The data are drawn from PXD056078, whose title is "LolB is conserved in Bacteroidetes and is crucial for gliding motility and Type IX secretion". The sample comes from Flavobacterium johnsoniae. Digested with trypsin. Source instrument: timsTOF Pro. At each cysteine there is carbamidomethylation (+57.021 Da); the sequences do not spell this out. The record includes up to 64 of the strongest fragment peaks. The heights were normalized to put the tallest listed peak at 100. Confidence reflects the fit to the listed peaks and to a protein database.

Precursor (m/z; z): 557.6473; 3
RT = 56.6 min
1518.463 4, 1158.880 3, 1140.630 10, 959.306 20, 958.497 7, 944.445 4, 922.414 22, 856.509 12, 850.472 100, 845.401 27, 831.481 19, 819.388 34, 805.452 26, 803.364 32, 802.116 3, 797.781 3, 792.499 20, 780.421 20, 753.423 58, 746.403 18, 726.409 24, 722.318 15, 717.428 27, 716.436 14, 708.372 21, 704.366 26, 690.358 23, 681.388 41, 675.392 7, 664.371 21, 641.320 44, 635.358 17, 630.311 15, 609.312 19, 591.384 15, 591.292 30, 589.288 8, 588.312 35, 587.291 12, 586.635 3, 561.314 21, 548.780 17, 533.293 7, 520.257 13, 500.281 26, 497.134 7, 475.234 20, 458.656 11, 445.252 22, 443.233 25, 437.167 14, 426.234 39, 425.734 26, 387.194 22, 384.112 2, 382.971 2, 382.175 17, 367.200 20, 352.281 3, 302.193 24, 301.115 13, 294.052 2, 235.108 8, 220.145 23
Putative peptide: FGVSFGLIPLSSVGYK (highly likely)
Modifications: none; Monoisotopic mass: 1669.9079 Da; Intensity explained: 22%; Bonds covered: 4 of 15; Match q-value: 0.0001; Protein match: Long-chain fatty acid transport protein (Fjoh_1412, A5FK27); Protein's organism: Flavobacterium johnsoniae; Residues whose order the peaks leave open: F1-L7, L10-V13, G14-K16
What each peak is: 367.200 -> y3, 425.734 -> y8²⁺, 520.257 -> b5-H2O, 675.392 -> y13-H2O²⁺, 690.358 -> b7-H2O, 708.372 -> b7, 753.423 -> y7, 850.472 -> y8